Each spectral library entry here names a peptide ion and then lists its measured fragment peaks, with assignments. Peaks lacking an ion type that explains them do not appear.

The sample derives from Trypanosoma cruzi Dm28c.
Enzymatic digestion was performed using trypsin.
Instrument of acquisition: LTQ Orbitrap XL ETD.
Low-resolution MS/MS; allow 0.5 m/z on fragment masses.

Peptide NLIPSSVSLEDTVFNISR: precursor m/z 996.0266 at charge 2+
peak 341.2 111 [b3]
peak 636.3 145 [y5]
peak 735.4 71 [y6]
peak 826.0 1000 [y15^2]
peak 836.4 87 [y7]
peak 837.4 59 [y7 13C]
peak 882.5 278 [y16^2]
peak 951.4 145 [y8]
peak 952.5 54 [y8 13C]
peak 1080.5 240 [y9]
peak 1081.5 86 [y9 13C]
peak 1193.6 68 [y10]
peak 1280.6 177 [y11]
peak 1281.5 177 [y11 13C]
peak 1379.8 80 [y12]
peak 1650.8 617 [y15]
peak 1651.7 501 [y15 13C]
Probability: 99%

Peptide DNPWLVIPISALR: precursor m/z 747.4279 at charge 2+
peak 496.3 92 [b4-NH3]
peak 513.4 128 [b4]
peak 608.4 78 [b5-H2O]
peak 609.3 262 [b5-NH3]
peak 610.3 115 [b5-NH3 13C]
peak 626.3 316 [b5]
peak 627.3 139 [b5 13C]
peak 633.1 911 [y11^2]
peak 656.4 1000 [y6]
peak 657.5 287 [y6 13C]
peak 681.1 73 [y12-H2O^2]
peak 708.4 293 [b6-NH3]
peak 709.4 118 [b6-NH3 13C]
peak 769.5 729 [y7]
peak 770.6 366 [y7 13C]
peak 821.5 137 [b7-NH3]
peak 838.5 335 [b7]
peak 839.6 158 [b7 13C]
peak 868.6 729 [y8]
peak 869.6 422 [y8 13C]
peak 981.7 202 [y9]
peak 982.7 129 [y9 13C]
Probability: 99%

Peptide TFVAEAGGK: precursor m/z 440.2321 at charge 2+
peak 221.0 418 [a2]
peak 249.0 346 [b2]
peak 332.1 27 [y4]
peak 348.1 107 [b3]
peak 401.2 29 [b4-H2O]
peak 461.2 60 [y5]
peak 532.2 381 [y6]
peak 533.3 61 [y6 13C]
peak 631.3 1000 [y7]
peak 632.2 116 [y7 13C]
Probability: 99%

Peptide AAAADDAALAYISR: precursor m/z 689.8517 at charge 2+
peak 262.0 126 [y2]
peak 375.1 233 [y3]
peak 497.2 126 [b6-H2O]
peak 515.2 159 [b6]
peak 538.3 999 [y4]
peak 539.3 190 [y4 13C]
peak 568.2 122 [b7-H2O]
peak 586.2 152 [b7]
peak 609.3 1000 [y5]
peak 610.3 293 [y5 13C]
peak 619.0 121 [y12^2]
peak 657.3 316 [b8]
peak 658.4 109 [b8 13C]
peak 722.3 717 [y6]
peak 723.4 200 [y6 13C]
peak 770.3 357 [b9]
peak 771.3 127 [b9 13C]
peak 793.4 612 [y7]
peak 794.4 172 [y7 13C]
peak 841.4 392 [b10]
peak 842.5 164 [b10 13C]
peak 864.4 220 [y8]
peak 979.5 185 [y9]
peak 980.4 100 [y9 13C]
peak 1004.4 161 [b11]
peak 1094.5 224 [y10]
peak 1095.5 112 [y10 13C]
peak 1117.5 147 [b12]
peak 1118.6 89 [b12 13C]
peak 1165.5 101 [y11]
Probability: 99%